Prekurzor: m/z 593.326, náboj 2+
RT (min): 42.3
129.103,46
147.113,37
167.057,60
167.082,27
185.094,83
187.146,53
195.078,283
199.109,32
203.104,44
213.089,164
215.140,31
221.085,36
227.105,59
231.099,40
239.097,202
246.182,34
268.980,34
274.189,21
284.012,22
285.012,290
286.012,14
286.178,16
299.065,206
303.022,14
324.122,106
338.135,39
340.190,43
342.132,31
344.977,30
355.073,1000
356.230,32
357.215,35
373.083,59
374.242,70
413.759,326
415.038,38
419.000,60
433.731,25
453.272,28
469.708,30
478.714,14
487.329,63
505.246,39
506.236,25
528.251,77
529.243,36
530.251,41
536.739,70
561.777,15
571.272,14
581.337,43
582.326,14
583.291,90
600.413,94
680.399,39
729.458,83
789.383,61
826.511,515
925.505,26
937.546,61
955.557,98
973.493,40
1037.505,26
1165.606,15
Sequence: [+42.0106]-STEPELIQVK
ID confidence: 0.99
PTMs: acetylation on the N-terminus; Elemental formula: C52H88N12O19; Protein: Neutral amino acid transporter B(0) (SLC1A5, Q15758); Residues: 493-502; Protein's organism: Homo sapiens; Measured neutral mass: 1184.637 Da; Residues the ladder does not order: S1-T2
Peak identities: y7+ = 826.511, y7++ = 413.759, b2-H2O+ = 213.089, y8+ = 955.557, y5+ = 600.413, y6+ = 729.458, y3+ = 374.242, y4+ = 487.329, y8-H2O+ = 937.546, y1-H2O+ = 129.103, a2+ = 203.104, internal PEL = 340.190, internal PELIQ = 581.337, b2+ = 231.099, internal PELIQV = 680.399, y1+ = 147.113, y3-NH3+ = 357.215, y2+ = 246.182, y6-H2O++ = 356.230, b3-H2O+ = 342.132, internal PELI = 453.272

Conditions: The sample originates from Homo sapiens. Digested with trypsin. The data were collected using HCD fragmentation.